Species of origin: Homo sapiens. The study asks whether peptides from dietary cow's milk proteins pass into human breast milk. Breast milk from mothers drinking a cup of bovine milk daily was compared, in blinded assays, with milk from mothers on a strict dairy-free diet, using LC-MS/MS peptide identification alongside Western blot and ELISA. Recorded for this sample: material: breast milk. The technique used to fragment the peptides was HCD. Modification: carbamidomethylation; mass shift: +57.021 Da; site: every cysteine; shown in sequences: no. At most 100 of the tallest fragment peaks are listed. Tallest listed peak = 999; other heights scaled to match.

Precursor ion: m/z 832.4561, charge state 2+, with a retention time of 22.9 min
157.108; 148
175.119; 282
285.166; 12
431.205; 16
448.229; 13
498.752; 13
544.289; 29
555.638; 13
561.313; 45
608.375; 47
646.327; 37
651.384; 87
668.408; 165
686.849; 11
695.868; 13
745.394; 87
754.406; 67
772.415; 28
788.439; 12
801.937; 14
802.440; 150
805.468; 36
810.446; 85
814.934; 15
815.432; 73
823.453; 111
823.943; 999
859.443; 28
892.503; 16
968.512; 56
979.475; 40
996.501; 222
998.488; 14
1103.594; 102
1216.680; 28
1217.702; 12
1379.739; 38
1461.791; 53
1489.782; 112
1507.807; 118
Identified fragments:
175.12: y1
668.41: y6
805.47: y7
892.50: y8
1103.59: y10
1216.68: y11
1379.74: y12
1507.81: y13
754.41: y13++
285.17: b2
448.23: b3
561.31: b4
772.42: b6
859.44: b7
996.50: b8
498.75: b8++
646.33: b11++
695.87: b12++
1489.78: b13
745.39: b13++
157.11: y1-H2O
651.38: y6-NH3
788.44: y7-NH3
431.21: b3-NH3
544.29: b4-NH3
979.48: b8-NH3
686.85: b12-H2O++
968.51: a8
1461.79: a13
823.45: precursor-H2O++
823.94: precursor-NH3++
Leading candidate: RQYLPNSHPPTVVR
How sure: 0.99
Alternative assignments: n/a
Modifications: none | Chemical formula: C74H118N24O20 | Error: +1.3 ppm | Share of listed intensity explained: 88% | Protein: Kappa-casein (CSN3, P07498) | Position in protein: 96-109 | Precursor neutral mass: 1662.898 Da | Order not shown by the fragments: P5-N6, P9-T11